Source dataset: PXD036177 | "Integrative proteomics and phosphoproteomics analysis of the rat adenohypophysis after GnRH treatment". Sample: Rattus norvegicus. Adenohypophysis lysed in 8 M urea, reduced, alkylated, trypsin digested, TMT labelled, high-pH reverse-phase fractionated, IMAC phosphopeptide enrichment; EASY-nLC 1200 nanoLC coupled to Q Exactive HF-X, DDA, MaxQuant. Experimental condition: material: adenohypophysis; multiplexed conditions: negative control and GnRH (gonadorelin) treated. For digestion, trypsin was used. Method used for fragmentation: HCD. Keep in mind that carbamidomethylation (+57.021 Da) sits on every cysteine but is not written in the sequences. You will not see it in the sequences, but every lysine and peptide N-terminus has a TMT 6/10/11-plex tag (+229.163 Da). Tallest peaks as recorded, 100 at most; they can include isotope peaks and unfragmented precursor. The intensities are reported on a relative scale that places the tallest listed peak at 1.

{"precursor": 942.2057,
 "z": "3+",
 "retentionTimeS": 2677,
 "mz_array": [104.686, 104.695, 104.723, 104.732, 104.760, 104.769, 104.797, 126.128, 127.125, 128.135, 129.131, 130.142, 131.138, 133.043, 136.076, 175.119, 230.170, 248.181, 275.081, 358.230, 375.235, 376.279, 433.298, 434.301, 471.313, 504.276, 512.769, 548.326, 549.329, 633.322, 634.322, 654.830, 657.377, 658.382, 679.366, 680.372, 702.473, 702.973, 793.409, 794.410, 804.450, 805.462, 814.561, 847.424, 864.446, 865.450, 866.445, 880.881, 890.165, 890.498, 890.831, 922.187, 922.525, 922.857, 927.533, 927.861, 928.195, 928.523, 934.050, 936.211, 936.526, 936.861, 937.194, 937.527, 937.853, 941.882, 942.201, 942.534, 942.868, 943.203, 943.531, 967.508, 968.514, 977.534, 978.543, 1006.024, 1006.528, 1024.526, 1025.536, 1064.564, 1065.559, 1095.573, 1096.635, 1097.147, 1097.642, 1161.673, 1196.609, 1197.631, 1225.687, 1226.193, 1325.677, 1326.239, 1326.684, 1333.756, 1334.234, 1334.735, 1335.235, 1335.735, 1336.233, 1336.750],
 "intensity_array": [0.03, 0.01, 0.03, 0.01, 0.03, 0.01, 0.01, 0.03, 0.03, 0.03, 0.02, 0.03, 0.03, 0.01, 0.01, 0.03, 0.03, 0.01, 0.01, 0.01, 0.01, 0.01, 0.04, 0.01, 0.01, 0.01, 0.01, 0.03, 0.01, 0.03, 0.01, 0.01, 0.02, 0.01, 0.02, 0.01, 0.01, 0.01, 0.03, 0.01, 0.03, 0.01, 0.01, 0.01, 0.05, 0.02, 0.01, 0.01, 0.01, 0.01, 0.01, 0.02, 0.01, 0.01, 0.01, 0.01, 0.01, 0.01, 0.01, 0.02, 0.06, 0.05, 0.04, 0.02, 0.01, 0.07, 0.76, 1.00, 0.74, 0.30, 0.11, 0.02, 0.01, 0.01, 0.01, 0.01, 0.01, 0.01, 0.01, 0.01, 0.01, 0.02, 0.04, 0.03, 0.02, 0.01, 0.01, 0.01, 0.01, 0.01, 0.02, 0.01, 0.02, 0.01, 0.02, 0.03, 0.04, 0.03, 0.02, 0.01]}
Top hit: none found